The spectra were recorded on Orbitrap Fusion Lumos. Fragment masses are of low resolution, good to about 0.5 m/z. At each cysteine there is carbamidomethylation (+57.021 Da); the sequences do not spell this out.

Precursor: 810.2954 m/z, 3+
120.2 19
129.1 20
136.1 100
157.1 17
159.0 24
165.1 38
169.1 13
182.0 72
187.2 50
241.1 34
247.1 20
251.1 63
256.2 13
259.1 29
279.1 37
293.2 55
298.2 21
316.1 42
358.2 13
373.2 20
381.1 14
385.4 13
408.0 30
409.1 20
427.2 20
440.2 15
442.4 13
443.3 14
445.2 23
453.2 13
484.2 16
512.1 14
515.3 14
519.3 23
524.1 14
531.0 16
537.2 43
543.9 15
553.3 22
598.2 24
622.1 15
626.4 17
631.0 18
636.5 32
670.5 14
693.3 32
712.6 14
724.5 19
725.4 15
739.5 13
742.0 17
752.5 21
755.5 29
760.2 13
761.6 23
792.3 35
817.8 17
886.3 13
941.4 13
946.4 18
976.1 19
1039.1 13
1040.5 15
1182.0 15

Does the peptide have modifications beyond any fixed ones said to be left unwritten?
Yes, as follows: phosphorylation on S9.

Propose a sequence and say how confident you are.
DYEEVGVDS[Phospho]VEGEGEEEGEEY, 99%

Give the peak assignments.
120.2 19 ?
129.1 20 ?
136.1 100 Y immonium
157.1 17 ?
159.0 24 ?
165.1 38 ?
169.1 13 ?
182.0 72 y(1)
187.2 50 ?
241.1 34 ?
247.1 20 ?
251.1 63 a(2)
256.2 13 ?
259.1 29 ?
279.1 37 b(2)
293.2 55 y(2)-H2O
298.2 21 ?
316.1 42 ?
358.2 13 ?
373.2 20 ?
381.1 14 ?
385.4 13 ?
408.0 30 ?
409.1 20 ?
427.2 20 ?
440.2 15 y(3)
442.4 13 ?
443.3 14 ?
445.2 23 ?
453.2 13 ?
484.2 16 ?
512.1 14 ?
515.3 14 ?
519.3 23 ?
524.1 14 ?
531.0 16 ?
537.2 43 b(4)
543.9 15 ?
553.3 22 ?
598.2 24 ?
622.1 15 ?
626.4 17 y(5)
631.0 18 ?
636.5 32 ?
670.5 14 ?
693.3 32 b(6)
712.6 14 ?
724.5 19 b(14)-H3PO4 2+
725.4 15 ?
739.5 13 ?
742.0 17 ?
752.5 21 ?
755.5 29 ?
760.2 13 ?
761.6 23 ?
792.3 35 b(7)
817.8 17 ?
886.3 13 ?
941.4 13 y(8)
946.4 18 b(18)-H3PO4 2+
976.1 19 ?
1039.1 13 ?
1040.5 15 ?
1182.0 15 ?

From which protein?
Tubulin alpha-1A chain (TUBA1A, Q71U36), residues 431 to 451; the same sequence is also encoded elsewhere (other genes: 1).

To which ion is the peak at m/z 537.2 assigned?
Peak at m/z 537.2, assigned b(4): the first 4 residues (DYEE), charge 1+.

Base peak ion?
m/z 136.1 is assigned as Y immonium, that is, the immonium ion of tyrosine.